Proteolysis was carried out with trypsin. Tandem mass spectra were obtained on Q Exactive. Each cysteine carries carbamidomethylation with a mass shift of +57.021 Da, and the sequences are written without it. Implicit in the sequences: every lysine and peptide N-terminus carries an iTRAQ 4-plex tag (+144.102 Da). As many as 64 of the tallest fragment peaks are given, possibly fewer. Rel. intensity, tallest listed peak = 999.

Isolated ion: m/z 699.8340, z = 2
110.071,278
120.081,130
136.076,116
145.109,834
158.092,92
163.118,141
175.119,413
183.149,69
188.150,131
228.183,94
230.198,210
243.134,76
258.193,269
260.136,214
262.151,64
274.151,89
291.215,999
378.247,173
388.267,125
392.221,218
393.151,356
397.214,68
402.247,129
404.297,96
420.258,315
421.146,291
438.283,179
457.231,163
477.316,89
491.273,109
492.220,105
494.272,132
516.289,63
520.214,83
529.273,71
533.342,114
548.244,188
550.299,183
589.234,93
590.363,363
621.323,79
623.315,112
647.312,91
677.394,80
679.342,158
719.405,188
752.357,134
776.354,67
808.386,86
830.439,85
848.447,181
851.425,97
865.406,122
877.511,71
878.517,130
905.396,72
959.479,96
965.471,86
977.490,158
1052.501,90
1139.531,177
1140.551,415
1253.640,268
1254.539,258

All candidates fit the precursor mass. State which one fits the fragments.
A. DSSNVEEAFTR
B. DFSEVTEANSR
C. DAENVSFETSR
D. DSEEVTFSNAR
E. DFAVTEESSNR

DSSNVEEAFTR, labeled A. Matches (b and y ions) = 13 for A, 4 for B, 4 for C, 4 for D and 3 for E.

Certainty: very high, 99%
Assigned peaks:
175.12: y1
494.27: y4
623.32: y5
752.36: y6
851.43: y7
965.47: y8
1052.50: y9
1139.53: y10
260.14: b1
548.24: b4
647.31: b5
776.35: b6
905.40: b7
158.09: y1-17
120.08: Imm-F
145.11: cleaved tag